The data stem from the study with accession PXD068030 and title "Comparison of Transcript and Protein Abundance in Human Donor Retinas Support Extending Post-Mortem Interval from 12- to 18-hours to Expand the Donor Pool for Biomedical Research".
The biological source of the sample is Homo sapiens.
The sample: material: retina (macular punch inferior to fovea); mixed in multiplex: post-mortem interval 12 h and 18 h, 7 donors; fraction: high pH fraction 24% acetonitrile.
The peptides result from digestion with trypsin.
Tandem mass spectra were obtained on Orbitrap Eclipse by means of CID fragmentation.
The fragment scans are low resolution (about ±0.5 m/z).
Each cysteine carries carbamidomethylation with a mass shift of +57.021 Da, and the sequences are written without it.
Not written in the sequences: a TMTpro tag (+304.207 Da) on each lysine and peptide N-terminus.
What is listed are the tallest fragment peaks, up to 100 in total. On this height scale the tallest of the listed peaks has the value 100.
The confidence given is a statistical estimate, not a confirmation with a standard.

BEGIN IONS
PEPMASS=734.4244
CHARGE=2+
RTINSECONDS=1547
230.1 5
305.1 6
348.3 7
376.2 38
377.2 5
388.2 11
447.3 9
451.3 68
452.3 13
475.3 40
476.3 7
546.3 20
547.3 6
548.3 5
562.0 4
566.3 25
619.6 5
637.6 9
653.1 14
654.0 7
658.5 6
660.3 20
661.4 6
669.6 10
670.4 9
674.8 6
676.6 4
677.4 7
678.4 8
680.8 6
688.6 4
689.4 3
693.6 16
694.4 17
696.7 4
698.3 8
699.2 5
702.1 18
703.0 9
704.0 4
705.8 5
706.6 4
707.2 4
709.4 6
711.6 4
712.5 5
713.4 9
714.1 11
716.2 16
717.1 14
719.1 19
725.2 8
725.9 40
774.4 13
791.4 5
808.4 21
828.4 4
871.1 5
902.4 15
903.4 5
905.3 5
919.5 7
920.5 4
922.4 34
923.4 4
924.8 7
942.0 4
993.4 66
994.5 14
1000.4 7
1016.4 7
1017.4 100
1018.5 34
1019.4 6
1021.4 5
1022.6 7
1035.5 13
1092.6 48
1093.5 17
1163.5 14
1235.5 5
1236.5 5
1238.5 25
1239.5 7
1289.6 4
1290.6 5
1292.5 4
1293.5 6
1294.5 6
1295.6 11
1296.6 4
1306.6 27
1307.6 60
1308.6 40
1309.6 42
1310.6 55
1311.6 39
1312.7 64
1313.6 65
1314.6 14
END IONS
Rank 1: AVANNQDK - confident, 99%
Modifications: only the fixed ones; Elemental formula: C50[13C]14H108N14[15N]4O20; Calculated monoisotopic mass: 1466.8338 Da; Share of listed intensity explained: 42%; Cleavages seen: 7 of 7; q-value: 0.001; From protein: Ubiquitin carboxyl-terminal hydrolase isozyme L1 (UCHL1, P09936); Location: 98-105; Order not shown by the fragments: none
What each peak is:
* 348.3 = a1
* 376.2 = b1
* 377.2 = b1 13C
* 447.3 = a2
* 451.3 = y1
* 452.3 = y1 13C
* 475.3 = b2
* 476.3 = b2 13C
* 546.3 = b3
* 547.3 = b3 13C
* 566.3 = y2
* 660.3 = b4
* 661.4 = b4 13C
* 677.4 = y3-NH3
* 694.4 = y3
* 774.4 = b5
* 791.4 = y4-NH3
* 808.4 = y4
* 902.4 = b6
* 903.4 = b6 13C
* 922.4 = y5
* 923.4 = y5 13C
* 993.4 = y6
* 994.5 = y6 13C
* 1000.4 = b7-NH3
* 1017.4 = b7
* 1018.5 = b7 13C
* 1092.6 = y7
* 1093.5 = y7 13C